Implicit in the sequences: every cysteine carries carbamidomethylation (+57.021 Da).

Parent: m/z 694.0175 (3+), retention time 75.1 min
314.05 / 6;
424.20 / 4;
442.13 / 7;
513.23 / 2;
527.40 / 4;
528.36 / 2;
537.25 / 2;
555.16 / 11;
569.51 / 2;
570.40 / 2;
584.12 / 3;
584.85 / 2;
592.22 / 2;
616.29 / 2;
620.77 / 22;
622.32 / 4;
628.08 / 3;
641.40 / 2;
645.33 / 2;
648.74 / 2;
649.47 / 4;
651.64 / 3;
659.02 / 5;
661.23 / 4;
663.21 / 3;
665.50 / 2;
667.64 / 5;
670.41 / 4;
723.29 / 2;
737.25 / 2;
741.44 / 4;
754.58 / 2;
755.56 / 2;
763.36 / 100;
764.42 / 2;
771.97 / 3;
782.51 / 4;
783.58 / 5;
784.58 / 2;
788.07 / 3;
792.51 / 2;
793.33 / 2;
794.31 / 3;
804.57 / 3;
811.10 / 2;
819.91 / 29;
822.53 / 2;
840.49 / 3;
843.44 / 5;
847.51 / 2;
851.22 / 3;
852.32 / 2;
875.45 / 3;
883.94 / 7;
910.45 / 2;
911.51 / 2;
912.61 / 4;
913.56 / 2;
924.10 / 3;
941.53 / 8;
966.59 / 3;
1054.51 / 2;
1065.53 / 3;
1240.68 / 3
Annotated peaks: y12++ at 763.36, y13++ at 819.91, y10++ at 620.77, b5+ at 555.16, y15++ at 941.53, y14++ at 883.94, b4+ at 442.13, b3+ at 314.05, y11++ at 670.41, b6+ at 741.44, b4-H2O+ at 424.20, y10+ at 1240.68, b7+ at 840.49, b5-H2O+ at 537.25, y7-NH3+ at 910.45
Best hit: (+27.99)-VADQLWVPDTYFLNDKK
P(correct): 35%
Observed mass: 2079.031 Da

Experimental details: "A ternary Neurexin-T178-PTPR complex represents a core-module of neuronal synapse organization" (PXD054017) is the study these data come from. Species in the dataset: Mus musculus and Rattus norvegicus. Conditions of this sample: material: brain membrane fraction; treatment: affinity purification with anti-GBRA1; method: Orbitrap Elite, CID top10. Peptides were produced with trypsin as the protease. Fragment m/z values are accurate only to about 0.5.